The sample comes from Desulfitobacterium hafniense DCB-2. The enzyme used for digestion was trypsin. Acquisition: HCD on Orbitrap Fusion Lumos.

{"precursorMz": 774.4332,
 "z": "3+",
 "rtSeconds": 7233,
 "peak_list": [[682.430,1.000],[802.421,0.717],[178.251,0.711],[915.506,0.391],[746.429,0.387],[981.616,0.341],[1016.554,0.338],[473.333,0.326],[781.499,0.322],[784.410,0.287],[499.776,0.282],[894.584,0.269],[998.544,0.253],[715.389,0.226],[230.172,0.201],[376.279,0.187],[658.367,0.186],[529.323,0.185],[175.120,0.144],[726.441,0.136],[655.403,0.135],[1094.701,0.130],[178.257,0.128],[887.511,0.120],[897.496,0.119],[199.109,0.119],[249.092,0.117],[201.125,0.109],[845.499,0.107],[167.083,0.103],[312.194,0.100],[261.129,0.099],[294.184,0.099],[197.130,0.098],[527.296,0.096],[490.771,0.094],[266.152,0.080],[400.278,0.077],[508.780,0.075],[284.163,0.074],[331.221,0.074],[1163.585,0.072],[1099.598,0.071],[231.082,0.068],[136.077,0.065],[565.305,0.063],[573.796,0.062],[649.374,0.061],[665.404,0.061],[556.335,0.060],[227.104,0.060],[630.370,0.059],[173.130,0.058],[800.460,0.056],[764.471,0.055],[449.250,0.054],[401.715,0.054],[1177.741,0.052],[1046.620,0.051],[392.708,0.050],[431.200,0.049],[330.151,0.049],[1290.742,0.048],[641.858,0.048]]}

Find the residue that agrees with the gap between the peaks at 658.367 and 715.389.
The gap is 57.022, which matches glycine (G), residue mass 57.021.

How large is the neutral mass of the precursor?
Neutral mass: 2320.278 Da; formula: (m/z − 1.00728) × 3.

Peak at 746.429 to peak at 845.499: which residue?
gap=99.070; residue=valine (V); residue mass=99.068

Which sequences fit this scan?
{"[TMT6plex]-GIEEGSLTM[Oxidation]LSLVPTLLM[Oxidation]R": 0.99}

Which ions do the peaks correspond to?
682.430 y6-CH4SO, 802.421 b6, 915.506 b7, 746.429 y6, 981.616 y9-CH4SO, 1016.554 b8, 781.499 y7-CH4SO, 784.410 b6-H2O, 894.584 y8-CH4SO, 998.544 b8-H2O, 715.389 b5, 230.172 tag ion, 658.367 b4, 529.323 b3, 175.120 y1, 1094.701 y10-CH4SO, 887.511 a7, 897.496 b7-H2O, 845.499 y7, 312.194 int(PTL), 294.184 int(PTL-H2O), 266.152 y4-NH3++, 400.278 b2, 1163.585 b9, 1099.598 b9-CH4SO, 649.374 y5, 630.370 a4